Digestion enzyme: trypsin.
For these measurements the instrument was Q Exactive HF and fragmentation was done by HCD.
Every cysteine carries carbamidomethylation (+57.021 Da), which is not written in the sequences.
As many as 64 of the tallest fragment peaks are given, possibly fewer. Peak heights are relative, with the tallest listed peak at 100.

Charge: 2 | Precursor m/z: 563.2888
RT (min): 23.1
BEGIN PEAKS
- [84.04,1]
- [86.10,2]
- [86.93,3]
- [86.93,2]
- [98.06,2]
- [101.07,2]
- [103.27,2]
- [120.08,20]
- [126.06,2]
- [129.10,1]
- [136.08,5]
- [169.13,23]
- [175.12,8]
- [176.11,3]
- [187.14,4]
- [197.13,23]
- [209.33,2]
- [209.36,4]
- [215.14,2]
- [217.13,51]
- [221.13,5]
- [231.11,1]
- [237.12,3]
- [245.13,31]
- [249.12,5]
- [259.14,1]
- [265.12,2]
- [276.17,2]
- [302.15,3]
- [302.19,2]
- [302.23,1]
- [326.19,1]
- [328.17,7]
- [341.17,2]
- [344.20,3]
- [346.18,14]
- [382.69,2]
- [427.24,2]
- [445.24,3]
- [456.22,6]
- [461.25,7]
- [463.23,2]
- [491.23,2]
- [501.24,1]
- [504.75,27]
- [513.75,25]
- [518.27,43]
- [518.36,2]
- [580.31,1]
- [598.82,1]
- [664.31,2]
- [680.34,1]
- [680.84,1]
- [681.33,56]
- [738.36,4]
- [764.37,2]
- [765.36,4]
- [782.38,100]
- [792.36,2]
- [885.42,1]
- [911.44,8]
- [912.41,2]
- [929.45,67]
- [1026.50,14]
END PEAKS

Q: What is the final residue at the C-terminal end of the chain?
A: That is arginine (R).

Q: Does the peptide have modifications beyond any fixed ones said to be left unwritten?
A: No modifications to list.

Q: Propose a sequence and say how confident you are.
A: {"VPFTYGGQTR": 0.99}

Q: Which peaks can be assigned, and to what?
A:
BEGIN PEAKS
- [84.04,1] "imm(Q-NH3)"
- [86.10,2] "?"
- [86.93,3] "?"
- [86.93,2] "?"
- [98.06,2] "?"
- [101.07,2] "imm(Q)"
- [103.27,2] "?"
- [120.08,20] "imm(F)"
- [126.06,2] "?"
- [129.10,1] "?"
- [136.08,5] "imm(Y)"
- [169.13,23] "a2"
- [175.12,8] "y1"
- [176.11,3] "?"
- [187.14,4] "?"
- [197.13,23] "b2"
- [209.33,2] "?"
- [209.36,4] "?"
- [215.14,2] "?"
- [217.13,51] "PF-CO internal"
- [221.13,5] "FT-CO internal"
- [231.11,1] "FT-H2O internal"
- [237.12,3] "TY-CO internal"
- [245.13,31] "PF internal"
- [249.12,5] "FT internal"
- [259.14,1] "y2-NH3"
- [265.12,2] "TY internal"
- [276.17,2] "y2"
- [302.15,3] "?"
- [302.19,2] "?"
- [302.23,1] "?"
- [326.19,1] "b3-H2O"
- [328.17,7] "PFT-H2O internal"
- [341.17,2] "y6++"
- [344.20,3] "b3"
- [346.18,14] "PFT internal"
- [382.69,2] "y7-H2O++"
- [427.24,2] "b4-H2O"
- [445.24,3] "b4"
- [456.22,6] "y8-H2O++"
- [461.25,7] "y4"
- [463.23,2] "?"
- [491.23,2] "?"
- [501.24,1] "y5-NH3"
- [504.75,27] "y9-H2O++"
- [513.75,25] "y9++"
- [518.27,43] "y5"
- [518.36,2] "?"
- [580.31,1] "?"
- [598.82,1] "?"
- [664.31,2] "y6-NH3"
- [680.34,1] "?"
- [680.84,1] "?"
- [681.33,56] "y6"
- [738.36,4] "?"
- [764.37,2] "y7-H2O"
- [765.36,4] "y7-NH3"
- [782.38,100] "y7"
- [792.36,2] "?"
- [885.42,1] "?"
- [911.44,8] "y8-H2O"
- [912.41,2] "?"
- [929.45,67] "y8"
- [1026.50,14] "y9"
END PEAKS

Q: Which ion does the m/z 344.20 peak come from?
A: Identity of m/z 344.20: b3 - the first 3 residues (VPF), charge 1+.

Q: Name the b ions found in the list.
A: b2, b3 and b4.

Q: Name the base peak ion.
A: The ion y7 gives the peak at m/z 782.38; it corresponds to the last 7 residues (TYGGQTR), charge 1+.